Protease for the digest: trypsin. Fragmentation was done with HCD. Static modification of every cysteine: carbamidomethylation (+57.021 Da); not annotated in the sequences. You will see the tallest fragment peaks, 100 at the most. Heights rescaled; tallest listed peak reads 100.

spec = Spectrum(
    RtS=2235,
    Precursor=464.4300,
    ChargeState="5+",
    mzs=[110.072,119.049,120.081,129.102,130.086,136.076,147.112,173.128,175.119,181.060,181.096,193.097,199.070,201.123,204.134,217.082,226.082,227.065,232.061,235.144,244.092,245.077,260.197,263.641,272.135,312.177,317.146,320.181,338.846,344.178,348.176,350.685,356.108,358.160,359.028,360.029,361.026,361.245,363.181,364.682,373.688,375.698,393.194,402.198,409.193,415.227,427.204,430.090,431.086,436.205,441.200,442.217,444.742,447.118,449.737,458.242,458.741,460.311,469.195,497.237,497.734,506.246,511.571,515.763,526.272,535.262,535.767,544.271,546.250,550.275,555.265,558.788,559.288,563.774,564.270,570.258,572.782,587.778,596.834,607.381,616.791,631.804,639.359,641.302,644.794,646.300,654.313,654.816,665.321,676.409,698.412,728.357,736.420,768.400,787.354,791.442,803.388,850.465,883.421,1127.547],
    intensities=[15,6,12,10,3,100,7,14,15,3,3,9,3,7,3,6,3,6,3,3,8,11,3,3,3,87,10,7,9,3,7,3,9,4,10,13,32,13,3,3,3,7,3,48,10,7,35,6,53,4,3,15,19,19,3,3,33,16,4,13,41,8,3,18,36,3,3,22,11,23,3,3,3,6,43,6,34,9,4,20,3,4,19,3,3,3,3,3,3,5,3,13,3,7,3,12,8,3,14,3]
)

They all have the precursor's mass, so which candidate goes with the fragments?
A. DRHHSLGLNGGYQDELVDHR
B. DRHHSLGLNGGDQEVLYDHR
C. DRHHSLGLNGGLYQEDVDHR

Choice A, DRHHSLGLNGGYQDELVDHR. Matched ions (b and y): 27 for A, 18 for B and 21 for C.

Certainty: 90%
Fragment annotation: 136.076 -> imm Y | 312.177 -> y2 | 402.198 -> b7++ | 564.270 -> b11-NH3++ | 497.734 -> y8-NH3++ | 526.272 -> y4 | 427.204 -> y3 | 572.782 -> b11++ | 458.741 -> b8++ | 544.271 -> b10++ | 639.359 -> y5 | 515.763 -> b9++ | 175.119 -> y1 | 442.217 -> y7++ | 110.072 -> imm H | 173.128 -> int SL-CO | 883.421 -> y7 | 728.357 -> b6-H2O | 497.237 -> y8-H2O++ | 245.077 -> int DE | 546.250 -> b4 | 409.193 -> b3 | 317.146 -> b5++ | 587.778 -> y9++ | 244.092 -> int QD | 506.246 -> y8++ | 803.388 -> b7 | 375.698 -> y6-H2O++ | 768.400 -> y6 | 320.181 -> y5++ | 201.123 -> int SL | 217.082 -> int DE-CO | 563.774 -> b11-H2O++ | 227.065 -> int DE-H2O | 358.160 -> int DEL | 535.767 -> b10-H2O++ M+1 | 364.682 -> b6-H2O++ | 344.178 -> b9+++ | 654.816 -> b12++ M+1 | 373.688 -> b6++ | 449.737 -> b8-H2O++ | 654.313 -> b12++ | 644.794 -> y11++ | 393.194 -> b7-H2O++ | 263.641 -> y4++ | 535.262 -> b10-H2O++ | 363.181 -> b10+++ | 272.135 -> b2